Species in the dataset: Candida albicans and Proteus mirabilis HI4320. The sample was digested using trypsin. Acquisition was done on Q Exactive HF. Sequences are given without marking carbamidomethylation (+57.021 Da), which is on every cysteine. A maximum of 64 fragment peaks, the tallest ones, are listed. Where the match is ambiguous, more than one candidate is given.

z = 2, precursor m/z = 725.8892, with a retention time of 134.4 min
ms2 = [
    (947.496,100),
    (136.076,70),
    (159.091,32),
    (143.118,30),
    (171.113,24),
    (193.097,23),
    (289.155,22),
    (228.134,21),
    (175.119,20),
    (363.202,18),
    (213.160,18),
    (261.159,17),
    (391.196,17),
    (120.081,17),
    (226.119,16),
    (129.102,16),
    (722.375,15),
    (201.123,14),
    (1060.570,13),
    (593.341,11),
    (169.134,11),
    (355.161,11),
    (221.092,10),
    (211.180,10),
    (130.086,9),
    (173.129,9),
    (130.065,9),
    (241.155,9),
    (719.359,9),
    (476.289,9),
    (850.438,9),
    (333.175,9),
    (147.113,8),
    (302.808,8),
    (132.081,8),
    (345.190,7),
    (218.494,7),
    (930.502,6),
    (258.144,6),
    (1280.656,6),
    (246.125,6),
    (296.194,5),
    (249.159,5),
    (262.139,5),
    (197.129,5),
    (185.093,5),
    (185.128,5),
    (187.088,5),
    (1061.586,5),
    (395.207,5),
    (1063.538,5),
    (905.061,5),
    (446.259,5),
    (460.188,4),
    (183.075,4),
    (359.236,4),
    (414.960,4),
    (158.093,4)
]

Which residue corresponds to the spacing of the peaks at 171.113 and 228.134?
The gap comes to 57.021. The residue that fits is glycine (G), residue mass 57.021.

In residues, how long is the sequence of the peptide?
Number of residues: 13.

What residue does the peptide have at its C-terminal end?
Arginine, i.e. R.

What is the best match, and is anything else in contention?
GIGYLPQEASIFR
Estimated confidence: 99%

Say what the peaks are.
120.081: imm(F), 136.076: imm(Y), 143.118: a2, 158.093: y1-NH3, 171.113: b2, 173.129: internal SI-CO, 175.119: y1, 193.097: internal GY-CO, 201.123: internal SI, 221.092: internal GY, 226.119: internal PQ, 228.134: b3, 261.159: internal IF, 355.161: internal PQE, 363.202: a4, 391.196: b4, 593.341: y5, 722.375: y6, 850.438: y7, 947.496: y8, 1060.570: y9, 1280.656: y11

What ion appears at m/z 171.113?
m/z 171.113 = b2; the first 2 residues (GI), charge 1+.

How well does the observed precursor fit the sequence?
Calculated m/z: 725.8881; error: +1.5 ppm.

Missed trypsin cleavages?
No missed cleavages.